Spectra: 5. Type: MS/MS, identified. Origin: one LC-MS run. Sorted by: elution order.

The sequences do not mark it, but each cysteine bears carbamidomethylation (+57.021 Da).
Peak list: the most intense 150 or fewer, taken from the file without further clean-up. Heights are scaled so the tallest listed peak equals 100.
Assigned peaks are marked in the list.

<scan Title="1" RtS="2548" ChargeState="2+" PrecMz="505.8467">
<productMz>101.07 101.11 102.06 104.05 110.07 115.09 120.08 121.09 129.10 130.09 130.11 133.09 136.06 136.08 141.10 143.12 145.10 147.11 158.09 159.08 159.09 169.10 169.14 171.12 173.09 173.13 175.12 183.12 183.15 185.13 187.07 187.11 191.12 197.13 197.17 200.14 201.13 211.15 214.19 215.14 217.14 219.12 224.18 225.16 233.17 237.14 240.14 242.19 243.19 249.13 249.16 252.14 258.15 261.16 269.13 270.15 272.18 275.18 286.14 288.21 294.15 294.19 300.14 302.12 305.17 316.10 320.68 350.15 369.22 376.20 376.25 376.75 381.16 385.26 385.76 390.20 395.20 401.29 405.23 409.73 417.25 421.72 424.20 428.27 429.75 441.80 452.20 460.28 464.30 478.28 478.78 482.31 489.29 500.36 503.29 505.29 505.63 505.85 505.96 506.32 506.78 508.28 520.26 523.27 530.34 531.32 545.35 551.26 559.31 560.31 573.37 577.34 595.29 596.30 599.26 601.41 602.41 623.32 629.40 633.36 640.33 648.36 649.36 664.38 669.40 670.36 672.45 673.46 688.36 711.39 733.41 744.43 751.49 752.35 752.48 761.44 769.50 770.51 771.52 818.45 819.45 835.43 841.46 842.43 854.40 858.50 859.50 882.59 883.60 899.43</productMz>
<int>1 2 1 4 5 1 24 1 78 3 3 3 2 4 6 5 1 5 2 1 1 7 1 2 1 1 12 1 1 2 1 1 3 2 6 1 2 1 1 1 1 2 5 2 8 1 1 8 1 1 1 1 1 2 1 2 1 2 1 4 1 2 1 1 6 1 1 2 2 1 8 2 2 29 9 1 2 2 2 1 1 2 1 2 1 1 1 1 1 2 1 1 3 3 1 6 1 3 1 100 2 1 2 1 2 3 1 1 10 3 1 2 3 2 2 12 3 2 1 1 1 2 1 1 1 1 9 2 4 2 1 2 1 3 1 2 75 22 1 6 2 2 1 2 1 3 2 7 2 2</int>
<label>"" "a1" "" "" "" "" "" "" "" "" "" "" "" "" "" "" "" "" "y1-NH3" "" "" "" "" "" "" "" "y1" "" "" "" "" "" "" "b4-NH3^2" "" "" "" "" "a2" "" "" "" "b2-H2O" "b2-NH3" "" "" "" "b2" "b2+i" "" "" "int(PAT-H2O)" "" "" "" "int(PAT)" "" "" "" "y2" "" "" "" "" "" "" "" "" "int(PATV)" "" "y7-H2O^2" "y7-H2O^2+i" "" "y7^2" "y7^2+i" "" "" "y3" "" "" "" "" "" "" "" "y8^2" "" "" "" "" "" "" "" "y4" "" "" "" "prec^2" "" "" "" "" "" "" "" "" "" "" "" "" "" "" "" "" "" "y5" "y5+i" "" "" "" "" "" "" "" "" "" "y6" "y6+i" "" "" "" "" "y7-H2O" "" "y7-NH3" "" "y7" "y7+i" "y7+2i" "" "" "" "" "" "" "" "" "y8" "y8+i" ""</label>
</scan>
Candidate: KLPATVLLR (confidence 99%)
Modifications: none; Intensity explained: 35%; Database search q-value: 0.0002; Order taken from the database: none
Likely interfering peptide: LFEDITM(+15.99)K/2 at m/z 506.76, with y1 147.11, b2 261.16, y2 294.15, y3 395.20, y4 508.28, y5 623.32, y7 899.43

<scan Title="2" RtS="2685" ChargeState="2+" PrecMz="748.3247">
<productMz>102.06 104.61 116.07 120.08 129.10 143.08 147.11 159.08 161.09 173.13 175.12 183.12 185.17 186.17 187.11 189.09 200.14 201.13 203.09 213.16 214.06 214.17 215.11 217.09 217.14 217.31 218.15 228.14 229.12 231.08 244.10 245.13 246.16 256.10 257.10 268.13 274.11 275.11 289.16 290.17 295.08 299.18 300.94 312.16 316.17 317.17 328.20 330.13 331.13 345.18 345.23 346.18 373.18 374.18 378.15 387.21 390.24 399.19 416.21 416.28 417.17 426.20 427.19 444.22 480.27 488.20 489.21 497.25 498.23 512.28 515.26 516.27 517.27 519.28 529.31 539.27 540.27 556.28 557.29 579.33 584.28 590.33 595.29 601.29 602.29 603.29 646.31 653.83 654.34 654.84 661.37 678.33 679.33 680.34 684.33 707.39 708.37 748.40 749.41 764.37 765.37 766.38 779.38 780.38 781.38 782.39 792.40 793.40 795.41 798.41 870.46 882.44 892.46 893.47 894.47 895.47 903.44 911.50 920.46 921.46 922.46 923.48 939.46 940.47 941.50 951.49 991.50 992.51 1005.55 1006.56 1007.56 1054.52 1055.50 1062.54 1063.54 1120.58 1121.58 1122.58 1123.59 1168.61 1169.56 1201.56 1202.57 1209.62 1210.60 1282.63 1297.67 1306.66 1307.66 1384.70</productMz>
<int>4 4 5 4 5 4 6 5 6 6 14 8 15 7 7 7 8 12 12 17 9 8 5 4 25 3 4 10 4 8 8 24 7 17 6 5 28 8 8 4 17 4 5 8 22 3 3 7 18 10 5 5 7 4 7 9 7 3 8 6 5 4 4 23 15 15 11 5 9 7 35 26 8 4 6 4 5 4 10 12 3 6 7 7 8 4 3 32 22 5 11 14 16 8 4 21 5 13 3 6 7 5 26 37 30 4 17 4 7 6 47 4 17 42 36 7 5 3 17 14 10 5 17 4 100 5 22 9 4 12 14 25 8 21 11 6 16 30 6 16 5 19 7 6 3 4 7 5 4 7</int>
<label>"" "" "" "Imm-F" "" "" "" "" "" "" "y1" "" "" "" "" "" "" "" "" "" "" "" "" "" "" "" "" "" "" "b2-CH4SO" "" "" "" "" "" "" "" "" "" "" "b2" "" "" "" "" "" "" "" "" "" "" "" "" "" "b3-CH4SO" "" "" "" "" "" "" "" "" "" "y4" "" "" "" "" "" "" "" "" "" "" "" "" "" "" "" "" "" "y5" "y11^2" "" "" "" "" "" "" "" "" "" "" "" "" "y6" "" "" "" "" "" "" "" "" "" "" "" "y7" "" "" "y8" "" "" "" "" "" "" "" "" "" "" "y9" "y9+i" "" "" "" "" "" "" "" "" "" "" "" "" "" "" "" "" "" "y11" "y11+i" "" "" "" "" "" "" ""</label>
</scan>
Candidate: M(+15.99)M(+15.99)FDGSSIDGFTR (confidence 90%)
Modifications: oxidation on M1 and oxidation on M2; Intensity explained: 9%; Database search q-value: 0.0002; Order taken from the database: F3-D4, G10-T12
Likely interfering peptide: ASDVDIITYPENR/2 at m/z 746.88, with b2 159.08, b3 274.11, b4 373.18, b5 488.20, y4 515.26, y5 678.33, y6 779.38, y7 892.46, y8 1005.55, y9 1120.58

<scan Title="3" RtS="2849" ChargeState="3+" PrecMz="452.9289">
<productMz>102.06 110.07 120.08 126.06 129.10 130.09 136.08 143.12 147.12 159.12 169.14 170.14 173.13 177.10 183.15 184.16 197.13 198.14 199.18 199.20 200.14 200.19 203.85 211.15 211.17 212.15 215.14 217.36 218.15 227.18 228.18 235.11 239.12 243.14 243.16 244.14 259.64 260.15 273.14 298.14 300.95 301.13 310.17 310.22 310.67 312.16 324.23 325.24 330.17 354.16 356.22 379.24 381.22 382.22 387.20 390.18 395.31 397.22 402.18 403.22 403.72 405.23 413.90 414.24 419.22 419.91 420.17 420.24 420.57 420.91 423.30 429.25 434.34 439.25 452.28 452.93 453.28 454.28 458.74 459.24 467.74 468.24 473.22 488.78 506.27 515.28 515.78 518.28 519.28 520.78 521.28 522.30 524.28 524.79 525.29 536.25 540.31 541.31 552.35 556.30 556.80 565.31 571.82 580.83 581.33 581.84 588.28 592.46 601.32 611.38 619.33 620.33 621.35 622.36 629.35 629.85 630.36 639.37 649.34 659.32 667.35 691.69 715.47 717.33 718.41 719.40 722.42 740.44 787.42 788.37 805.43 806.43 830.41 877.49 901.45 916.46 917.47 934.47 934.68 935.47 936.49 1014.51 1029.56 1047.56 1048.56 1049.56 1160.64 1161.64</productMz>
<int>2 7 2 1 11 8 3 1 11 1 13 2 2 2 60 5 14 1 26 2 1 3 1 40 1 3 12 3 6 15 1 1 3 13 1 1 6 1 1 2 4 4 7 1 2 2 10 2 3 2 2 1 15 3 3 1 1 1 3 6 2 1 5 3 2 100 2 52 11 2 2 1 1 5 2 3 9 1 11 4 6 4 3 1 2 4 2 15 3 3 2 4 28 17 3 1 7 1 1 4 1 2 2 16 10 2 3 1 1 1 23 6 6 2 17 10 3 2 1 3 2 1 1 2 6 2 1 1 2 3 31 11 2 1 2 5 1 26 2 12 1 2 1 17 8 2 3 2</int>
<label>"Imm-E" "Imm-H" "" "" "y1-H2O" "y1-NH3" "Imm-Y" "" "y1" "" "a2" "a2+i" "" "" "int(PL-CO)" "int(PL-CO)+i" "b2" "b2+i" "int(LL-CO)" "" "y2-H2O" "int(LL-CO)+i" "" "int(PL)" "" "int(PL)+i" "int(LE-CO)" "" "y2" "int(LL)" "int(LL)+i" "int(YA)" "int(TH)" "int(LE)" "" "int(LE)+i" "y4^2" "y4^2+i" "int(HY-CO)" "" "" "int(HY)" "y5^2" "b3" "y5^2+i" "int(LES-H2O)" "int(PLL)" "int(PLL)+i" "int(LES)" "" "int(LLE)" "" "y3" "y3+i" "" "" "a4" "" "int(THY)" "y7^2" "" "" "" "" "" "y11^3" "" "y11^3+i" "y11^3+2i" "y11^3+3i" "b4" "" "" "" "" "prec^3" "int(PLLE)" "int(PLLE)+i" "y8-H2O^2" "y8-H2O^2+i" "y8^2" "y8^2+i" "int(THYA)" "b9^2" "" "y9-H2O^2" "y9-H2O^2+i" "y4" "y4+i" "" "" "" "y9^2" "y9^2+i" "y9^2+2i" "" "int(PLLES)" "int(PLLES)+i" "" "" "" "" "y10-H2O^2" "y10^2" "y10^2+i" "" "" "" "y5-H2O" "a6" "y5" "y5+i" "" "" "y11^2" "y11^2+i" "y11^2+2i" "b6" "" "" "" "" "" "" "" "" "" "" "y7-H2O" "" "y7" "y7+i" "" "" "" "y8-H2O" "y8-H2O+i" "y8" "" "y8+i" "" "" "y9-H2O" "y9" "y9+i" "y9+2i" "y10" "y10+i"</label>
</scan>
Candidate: VPLLESVTHYAK (confidence 99%)
Modifications: none; Intensity explained: 87%; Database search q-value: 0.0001; Order taken from the database: none

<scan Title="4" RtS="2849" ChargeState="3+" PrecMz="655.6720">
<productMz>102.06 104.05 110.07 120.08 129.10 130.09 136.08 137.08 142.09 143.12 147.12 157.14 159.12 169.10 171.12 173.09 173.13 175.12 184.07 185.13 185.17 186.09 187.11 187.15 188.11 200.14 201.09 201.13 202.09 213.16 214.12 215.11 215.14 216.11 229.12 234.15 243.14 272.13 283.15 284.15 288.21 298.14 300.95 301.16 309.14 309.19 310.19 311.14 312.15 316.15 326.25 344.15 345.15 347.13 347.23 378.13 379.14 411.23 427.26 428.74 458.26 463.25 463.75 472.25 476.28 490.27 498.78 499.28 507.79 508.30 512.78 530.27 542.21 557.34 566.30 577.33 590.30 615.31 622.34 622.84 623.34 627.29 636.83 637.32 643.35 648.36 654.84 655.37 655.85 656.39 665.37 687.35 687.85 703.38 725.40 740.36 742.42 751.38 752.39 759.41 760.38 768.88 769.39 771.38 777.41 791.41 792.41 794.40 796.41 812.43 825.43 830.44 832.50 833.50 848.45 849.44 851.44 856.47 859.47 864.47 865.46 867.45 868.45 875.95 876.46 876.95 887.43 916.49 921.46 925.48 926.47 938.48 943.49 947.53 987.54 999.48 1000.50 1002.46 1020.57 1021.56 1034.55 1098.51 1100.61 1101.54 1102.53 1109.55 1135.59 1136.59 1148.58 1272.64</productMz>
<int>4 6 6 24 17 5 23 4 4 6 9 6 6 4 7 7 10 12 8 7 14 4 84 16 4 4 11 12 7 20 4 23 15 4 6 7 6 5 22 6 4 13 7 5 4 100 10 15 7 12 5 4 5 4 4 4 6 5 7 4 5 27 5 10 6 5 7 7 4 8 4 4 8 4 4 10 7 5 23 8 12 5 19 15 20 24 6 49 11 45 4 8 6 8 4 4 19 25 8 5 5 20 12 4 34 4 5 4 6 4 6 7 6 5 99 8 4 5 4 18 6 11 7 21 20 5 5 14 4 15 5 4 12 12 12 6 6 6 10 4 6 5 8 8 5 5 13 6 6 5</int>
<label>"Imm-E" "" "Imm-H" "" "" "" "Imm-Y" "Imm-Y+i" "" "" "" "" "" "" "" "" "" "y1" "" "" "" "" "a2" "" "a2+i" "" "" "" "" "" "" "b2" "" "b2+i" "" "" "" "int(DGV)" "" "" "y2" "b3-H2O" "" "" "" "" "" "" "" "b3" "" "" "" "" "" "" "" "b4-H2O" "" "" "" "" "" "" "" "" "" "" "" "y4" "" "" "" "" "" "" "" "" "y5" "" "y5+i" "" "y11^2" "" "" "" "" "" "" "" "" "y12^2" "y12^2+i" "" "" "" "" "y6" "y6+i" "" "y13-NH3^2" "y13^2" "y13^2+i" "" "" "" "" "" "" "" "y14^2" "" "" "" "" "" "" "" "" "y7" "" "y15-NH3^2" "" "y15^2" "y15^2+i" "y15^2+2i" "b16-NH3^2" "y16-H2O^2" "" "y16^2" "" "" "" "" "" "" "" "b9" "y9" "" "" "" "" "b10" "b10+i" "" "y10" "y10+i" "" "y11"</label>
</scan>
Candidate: DVTIYTHDGVIENGYIR (confidence 99%)
Modifications: none; Intensity explained: 31%; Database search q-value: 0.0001; Order taken from the database: G14-Y15

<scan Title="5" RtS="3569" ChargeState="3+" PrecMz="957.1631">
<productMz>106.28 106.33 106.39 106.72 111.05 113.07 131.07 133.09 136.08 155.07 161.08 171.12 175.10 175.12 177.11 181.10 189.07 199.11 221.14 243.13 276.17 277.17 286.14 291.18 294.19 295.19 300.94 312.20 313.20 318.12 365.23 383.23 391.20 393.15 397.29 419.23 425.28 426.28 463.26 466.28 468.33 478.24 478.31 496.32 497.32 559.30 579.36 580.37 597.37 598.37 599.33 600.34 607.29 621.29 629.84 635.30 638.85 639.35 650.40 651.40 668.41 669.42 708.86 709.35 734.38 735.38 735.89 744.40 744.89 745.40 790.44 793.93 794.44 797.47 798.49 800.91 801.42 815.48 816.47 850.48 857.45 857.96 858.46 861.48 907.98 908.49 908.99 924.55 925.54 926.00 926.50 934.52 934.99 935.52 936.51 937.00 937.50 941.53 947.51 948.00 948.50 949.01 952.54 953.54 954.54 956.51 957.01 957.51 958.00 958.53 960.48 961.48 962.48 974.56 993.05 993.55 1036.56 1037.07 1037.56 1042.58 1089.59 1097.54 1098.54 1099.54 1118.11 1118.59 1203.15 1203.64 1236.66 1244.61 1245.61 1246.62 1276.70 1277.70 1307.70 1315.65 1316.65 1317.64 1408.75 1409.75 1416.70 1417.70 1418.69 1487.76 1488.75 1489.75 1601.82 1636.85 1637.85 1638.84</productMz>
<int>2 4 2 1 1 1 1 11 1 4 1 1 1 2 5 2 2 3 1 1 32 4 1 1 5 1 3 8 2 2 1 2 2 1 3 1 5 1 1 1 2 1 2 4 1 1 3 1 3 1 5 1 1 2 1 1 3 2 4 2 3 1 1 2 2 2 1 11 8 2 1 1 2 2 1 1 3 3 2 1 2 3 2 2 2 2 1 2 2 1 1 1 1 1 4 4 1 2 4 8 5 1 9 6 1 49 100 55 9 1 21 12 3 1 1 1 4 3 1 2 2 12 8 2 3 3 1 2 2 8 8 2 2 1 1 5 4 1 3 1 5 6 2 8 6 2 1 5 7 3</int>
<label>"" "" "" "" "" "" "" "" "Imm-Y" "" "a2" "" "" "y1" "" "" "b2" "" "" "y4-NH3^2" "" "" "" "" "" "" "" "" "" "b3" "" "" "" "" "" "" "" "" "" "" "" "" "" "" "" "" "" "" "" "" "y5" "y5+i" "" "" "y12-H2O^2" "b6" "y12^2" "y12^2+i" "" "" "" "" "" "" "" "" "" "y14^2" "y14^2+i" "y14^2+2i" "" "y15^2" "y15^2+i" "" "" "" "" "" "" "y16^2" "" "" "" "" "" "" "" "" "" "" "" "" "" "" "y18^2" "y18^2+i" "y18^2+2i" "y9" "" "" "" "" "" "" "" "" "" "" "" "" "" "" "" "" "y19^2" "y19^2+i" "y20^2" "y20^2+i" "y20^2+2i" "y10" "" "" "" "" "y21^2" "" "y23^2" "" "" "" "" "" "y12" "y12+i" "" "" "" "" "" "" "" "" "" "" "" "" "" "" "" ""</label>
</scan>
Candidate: GMEFGLYSIGDLVPNPHTGTAIPAQQR (confidence 99%)
Modifications: none; Intensity explained: 12%; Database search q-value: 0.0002; Order taken from the database: G1-M2, G5-L6, G10-D11, P14-N15, P16-H17, G19-I22, P23-Q26
Likely interfering peptide: GYDGITAFDIAADGTLSVK/2 at m/z 957.49, with b4 393.15, y8 790.44, y9 861.48, y10 974.56, y11 1089.59, y12 1236.66, y13 1307.70, y14 1408.75

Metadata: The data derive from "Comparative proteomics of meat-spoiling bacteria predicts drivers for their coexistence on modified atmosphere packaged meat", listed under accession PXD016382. Sample details: material: bacterial cells; medium: meat simulation medium; time: exponential growth phase. Protease: trypsin. Acquisition: HCD on Q Exactive HF-X.